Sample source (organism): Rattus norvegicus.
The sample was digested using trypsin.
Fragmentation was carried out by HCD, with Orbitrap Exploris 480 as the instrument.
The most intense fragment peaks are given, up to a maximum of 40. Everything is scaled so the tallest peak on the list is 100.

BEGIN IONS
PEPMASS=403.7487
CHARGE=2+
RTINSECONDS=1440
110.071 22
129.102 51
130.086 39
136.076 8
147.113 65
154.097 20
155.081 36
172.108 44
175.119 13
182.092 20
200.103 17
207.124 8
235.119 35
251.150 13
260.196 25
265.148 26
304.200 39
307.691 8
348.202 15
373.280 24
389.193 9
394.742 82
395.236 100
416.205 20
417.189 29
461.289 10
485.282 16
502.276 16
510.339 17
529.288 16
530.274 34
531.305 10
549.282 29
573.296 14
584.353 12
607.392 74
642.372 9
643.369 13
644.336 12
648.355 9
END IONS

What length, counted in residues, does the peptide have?
Peptide length = 7 residues.

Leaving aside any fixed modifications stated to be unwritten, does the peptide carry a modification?
No, none.

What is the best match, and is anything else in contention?
1) QAPHLLK (prob. 99%)

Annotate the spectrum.
imm(H) (110.071), y1-H2O (129.102), y1-NH3 (130.086), y1 (147.113), a2 (172.108), b2-H2O (182.092), b2 (200.103), internal-PH-CO (207.124), internal-PH (235.119), internal-HL (251.150), y2 (260.196), b5-H2O^2+ (265.148), y5^2+ (304.200), internal-PHL (348.202), y3 (373.280), p-H2O^2+ (394.742), p-NH3^2+ (395.236), b4-H2O (416.205), b4-NH3 (417.189), internal-PHLL (461.289), y4 (510.339), b5-H2O (529.288), b5-NH3 (530.274), y5 (607.392), b6-H2O (642.372)

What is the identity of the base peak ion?
m/z 395.236, ion p-NH3^2+, the whole peptide after loss of ammonia.

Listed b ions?
b2.